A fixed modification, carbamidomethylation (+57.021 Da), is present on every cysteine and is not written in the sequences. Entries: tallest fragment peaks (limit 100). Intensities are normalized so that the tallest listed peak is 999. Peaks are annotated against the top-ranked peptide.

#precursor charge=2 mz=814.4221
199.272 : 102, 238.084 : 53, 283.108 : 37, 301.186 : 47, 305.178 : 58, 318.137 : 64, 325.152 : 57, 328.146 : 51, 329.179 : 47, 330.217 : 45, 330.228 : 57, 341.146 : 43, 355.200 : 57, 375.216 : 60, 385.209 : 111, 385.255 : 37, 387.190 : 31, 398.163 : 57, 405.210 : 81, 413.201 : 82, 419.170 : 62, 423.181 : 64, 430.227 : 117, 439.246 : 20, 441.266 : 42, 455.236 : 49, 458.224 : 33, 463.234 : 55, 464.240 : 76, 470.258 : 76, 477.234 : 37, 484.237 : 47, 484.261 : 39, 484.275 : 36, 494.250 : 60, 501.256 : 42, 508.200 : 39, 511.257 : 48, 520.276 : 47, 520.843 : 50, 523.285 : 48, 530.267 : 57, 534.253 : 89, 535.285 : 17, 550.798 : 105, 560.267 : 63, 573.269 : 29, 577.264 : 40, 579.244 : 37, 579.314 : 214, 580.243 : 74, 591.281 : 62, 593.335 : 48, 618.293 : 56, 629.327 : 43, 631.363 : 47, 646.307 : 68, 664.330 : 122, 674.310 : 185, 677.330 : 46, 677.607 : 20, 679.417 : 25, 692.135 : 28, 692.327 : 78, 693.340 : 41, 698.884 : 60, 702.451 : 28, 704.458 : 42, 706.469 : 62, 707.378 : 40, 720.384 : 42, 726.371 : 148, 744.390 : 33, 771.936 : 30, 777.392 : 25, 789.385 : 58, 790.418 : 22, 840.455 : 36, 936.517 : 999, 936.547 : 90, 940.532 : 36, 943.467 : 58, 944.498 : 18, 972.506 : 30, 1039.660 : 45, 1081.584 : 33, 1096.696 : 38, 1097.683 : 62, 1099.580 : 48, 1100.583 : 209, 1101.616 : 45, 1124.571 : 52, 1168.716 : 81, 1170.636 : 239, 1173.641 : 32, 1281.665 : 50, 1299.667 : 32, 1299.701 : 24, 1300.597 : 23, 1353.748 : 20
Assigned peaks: y3 +DLK at 375.216, y5 +GF at 579.314, y6 +F at 726.371, y8 +PL at 936.517, y9 +Y at 1099.580, y10 +A at 1170.636, y11 +E at 1299.667, b4 at 329.179, b5 +E at 458.224, b7 +AY at 692.327, b8 +P at 789.385, y9-H2O at 1081.584, y11-H2O at 1281.665, y14-NH3++ at 777.392, b6-H2O at 511.257, b7-H2O at 674.310, a4 at 301.186, a5 at 430.227, a7 at 664.330, internal AIEA at 385.209, internal IEAY at 477.234, internal PLFGFD at 677.330
Top candidate: GSAIEAYPLFGFDLK [0.99]
Modifications: none
Chemical formula: C78H114N16O22
Calculated mass: 1626.8294 Da
Share of listed intensity explained: 41%
From protein: Probable oxidoreductase, LLM family (SAMN05444388_104266, A0A1M6UST1)
Protein positions: 111-125
Taxon: Flavobacterium johnsoniae
Order taken from the database: G1-I4, G11-F12, D13-K15

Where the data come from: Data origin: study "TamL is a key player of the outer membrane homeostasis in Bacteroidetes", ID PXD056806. Species of origin: Flavobacterium johnsoniae. Sample conditions: medium: CYE medium. Enzyme used for proteolysis: trypsin. Instrument | timsTOF Pro.